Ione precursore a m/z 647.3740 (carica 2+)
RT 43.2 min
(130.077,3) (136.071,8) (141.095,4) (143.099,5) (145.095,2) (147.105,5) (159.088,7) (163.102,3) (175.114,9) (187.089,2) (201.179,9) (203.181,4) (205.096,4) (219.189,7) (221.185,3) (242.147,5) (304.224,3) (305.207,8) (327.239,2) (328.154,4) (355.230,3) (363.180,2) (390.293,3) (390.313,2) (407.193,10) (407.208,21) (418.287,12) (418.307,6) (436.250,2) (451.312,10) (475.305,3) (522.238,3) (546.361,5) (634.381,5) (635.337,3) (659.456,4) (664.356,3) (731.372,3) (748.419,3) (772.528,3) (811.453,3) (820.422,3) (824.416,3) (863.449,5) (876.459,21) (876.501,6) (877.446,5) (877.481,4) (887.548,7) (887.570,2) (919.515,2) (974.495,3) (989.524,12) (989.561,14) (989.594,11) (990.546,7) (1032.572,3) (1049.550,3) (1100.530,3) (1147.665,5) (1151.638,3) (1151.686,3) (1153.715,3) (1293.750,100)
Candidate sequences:
1) [iTRAQ8plex]-LGALIDTMR | 0.90
Bond coverage: 4 of 8
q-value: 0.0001
Measured neutral mass: 1292.733 Da
Fragment ions: 407.208 (y3), 522.238 (y4), 876.459 (y8), 546.361 (b3), 772.528 (b5), 887.548 (b6), 731.372 (y6-NH3), 1293.750 (precursor)

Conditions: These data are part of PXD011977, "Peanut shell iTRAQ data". The material is from Arachis hypogaea. The sample: run type: fraction series; material: shell; extract: high-pH reversed-phase peptide fraction; itraq channels: mixed treatment conditions. Digest: trypsin. Spectrometer: TripleTOF 5600.